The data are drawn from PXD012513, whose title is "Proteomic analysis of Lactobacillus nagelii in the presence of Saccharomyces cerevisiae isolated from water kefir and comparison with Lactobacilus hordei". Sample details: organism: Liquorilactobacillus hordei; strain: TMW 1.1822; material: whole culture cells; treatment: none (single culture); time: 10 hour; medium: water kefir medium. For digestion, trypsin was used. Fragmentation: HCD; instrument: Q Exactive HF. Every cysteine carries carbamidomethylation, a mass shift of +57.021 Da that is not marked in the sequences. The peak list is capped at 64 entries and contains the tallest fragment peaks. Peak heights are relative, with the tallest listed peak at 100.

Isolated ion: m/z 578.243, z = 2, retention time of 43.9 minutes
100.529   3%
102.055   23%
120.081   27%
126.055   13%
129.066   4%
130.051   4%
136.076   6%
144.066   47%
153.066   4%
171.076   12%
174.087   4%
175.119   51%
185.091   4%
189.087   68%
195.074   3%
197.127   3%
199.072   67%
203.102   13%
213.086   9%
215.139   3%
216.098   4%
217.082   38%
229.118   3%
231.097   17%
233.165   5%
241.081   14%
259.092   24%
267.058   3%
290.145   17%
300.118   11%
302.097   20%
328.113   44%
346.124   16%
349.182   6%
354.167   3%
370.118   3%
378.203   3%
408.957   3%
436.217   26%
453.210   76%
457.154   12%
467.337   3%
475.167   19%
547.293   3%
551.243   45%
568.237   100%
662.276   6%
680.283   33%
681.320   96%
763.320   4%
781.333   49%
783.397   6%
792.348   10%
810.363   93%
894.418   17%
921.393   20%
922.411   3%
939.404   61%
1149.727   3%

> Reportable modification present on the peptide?
The answer is no.

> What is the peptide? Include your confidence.
1) DTEELDYDR (0.99)

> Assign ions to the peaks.
102.06 imm E
136.08 imm Y
175.12 y1
189.09 a2
199.07 b2-H2O
203.10 int(TE-CO)
213.09 int(TE-H2O)
217.08 b2
229.12 int(LD)
231.10 int(TE)
241.08 int(EE-H2O)
259.09 int(EE)
290.15 y2
328.11 b3-H2O
346.12 b3
453.21 y3
457.15 b4-H2O
475.17 b4
568.24 y4
681.32 y5
792.35 y6-H2O
810.36 y6
921.39 y7-H2O
939.40 y7

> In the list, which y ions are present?
y1, y2, y3, y4, y5, y6 and y7.